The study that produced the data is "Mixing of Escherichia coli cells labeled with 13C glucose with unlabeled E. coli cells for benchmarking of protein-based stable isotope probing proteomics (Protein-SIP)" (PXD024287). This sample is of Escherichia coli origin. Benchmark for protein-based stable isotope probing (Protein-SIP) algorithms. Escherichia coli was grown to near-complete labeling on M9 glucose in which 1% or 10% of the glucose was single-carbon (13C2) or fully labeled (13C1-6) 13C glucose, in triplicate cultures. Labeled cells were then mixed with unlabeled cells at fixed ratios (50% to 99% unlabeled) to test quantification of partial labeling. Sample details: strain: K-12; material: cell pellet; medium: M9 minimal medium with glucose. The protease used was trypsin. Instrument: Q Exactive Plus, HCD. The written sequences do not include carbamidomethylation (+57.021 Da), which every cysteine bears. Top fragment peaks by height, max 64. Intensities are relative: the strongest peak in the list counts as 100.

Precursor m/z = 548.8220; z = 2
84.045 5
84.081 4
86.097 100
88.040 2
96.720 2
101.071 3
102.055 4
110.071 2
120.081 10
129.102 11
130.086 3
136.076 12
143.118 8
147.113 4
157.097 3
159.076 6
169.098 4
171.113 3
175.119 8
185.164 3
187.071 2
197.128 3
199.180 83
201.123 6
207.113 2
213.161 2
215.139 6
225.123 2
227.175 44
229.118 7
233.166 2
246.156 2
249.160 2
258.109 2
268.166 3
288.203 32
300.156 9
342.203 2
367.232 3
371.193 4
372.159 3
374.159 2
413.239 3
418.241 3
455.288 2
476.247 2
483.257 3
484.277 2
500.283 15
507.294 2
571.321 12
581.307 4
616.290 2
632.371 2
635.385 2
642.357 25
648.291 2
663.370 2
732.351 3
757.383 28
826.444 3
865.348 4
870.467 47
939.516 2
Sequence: LILDAAPDLR (99%)
Elemental formula: C49H85N13O15 | Monoisotopic mass: 1095.6288 Da | Error: +0.6 ppm | Matched intensity: 76% | Backbone bonds with an ion: 7 of 9 | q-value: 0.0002 | Source protein: Uncharacterized protein YhiI (yhiI, P37626) | Protein positions: 270-279 | Measured neutral mass: 1095.629 Da
Peak labels:
L/I immonium	86.10
D immonium	88.04
internal DA-CO	159.08
internal AP	169.10
y1	175.12
internal DA	187.07
a2	199.18
internal LD-CO	201.12
b2	227.18
internal LD	229.12
internal DAA	258.11
y2	288.20
internal LDA	300.16
internal ILD	342.20
internal LDAA	371.19
internal ILDA	413.24
b4	455.29
y4-NH3	483.26
y4	500.28
y5	571.32
y6	642.36
y7	757.38
y8	870.47